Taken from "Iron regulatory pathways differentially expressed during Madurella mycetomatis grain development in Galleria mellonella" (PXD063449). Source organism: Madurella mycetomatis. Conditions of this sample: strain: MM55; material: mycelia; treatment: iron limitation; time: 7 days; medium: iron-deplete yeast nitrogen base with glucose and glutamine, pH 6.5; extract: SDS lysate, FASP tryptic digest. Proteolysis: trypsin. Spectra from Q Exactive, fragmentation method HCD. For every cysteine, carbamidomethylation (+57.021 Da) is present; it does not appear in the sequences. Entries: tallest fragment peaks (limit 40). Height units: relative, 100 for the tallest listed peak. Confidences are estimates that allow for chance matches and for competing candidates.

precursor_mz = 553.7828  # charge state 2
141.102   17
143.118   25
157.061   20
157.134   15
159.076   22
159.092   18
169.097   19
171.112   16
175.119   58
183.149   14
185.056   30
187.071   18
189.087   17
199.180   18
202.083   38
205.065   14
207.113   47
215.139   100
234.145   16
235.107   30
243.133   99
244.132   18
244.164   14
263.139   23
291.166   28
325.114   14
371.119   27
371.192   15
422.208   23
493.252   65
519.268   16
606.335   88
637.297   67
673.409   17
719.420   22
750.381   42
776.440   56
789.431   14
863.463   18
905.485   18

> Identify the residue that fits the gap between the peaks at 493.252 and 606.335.
The separation is 113.083, consistent with leucine or isoleucine (L/I) at residue mass 113.084.

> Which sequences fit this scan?
SNEGILGFNR 99%

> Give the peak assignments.
- 175.119: y1
- 493.252: y4
- 606.335: y5
- 719.420: y6
- 776.440: y7
- 905.485: y8
- 202.083: b2
- 185.056: b2-17
- 371.119: b4-17

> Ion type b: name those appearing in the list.
b2.

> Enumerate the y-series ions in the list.
y1, y4, y5, y6, y7 and y8.

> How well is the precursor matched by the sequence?
By calculation the m/z is 553.7831, which means an error of -0.5 ppm.

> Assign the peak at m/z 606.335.
The peak at m/z 606.335 is the ion y5, which here means the last 5 residues (LGFNR), charge 1+.